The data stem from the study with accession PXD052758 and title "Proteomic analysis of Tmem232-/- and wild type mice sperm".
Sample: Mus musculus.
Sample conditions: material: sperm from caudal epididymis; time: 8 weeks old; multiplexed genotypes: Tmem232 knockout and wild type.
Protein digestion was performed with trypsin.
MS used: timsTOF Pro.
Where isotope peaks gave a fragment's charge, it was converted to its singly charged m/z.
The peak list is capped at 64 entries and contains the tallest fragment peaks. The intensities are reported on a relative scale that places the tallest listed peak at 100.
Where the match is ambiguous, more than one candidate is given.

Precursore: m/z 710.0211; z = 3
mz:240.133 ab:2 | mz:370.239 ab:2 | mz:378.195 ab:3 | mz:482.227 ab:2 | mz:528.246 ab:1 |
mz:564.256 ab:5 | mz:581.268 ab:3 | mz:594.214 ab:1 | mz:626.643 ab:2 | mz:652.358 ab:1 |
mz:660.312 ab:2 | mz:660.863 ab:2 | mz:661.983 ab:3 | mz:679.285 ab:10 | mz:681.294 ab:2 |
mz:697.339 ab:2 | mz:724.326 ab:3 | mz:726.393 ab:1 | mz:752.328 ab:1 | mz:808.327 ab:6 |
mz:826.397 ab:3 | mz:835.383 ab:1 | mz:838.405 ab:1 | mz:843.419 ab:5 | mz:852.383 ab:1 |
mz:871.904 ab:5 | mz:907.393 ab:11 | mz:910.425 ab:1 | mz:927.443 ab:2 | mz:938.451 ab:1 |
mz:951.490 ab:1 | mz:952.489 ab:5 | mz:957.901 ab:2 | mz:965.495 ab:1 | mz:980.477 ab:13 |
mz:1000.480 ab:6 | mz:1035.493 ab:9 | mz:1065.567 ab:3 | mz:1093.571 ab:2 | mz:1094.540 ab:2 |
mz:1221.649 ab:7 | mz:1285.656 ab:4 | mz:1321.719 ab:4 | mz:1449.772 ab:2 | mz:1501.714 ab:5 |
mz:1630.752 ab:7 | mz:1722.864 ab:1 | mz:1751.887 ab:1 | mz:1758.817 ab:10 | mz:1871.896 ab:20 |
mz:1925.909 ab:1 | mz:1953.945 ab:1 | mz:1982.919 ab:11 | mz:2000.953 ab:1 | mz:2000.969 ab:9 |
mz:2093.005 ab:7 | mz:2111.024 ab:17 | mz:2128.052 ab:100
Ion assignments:
mz,ion
240.13,b2-NH3
370.24,b3
378.20,y4
482.23,b8-NH3++
564.26,y6
652.36,b11-NH3++
660.86,b11++
679.29,y7
697.34,b6-NH3
808.33,y8
826.40,b7-NH3
843.42,b7
907.39,y9
927.44,y17-H2O++
980.48,b8
1000.48,y18++
1035.49,y10
1065.57,a9
1093.57,b9
1221.65,b10
1285.66,y12
1449.77,b12
1501.71,y14
1630.75,y15
1758.82,y16
1871.90,y17
1982.92,y18-NH3
2128.05,prec
Best match: KQIQESEHIKVEN[Deamidated]GESGSK (0.99)
Matched intensity: 75%
Protein's organism: Mus musculus
Measured neutral mass: 2127.041 Da
Residues the ladder does not order: S6-E7, G14-E15, S16-K19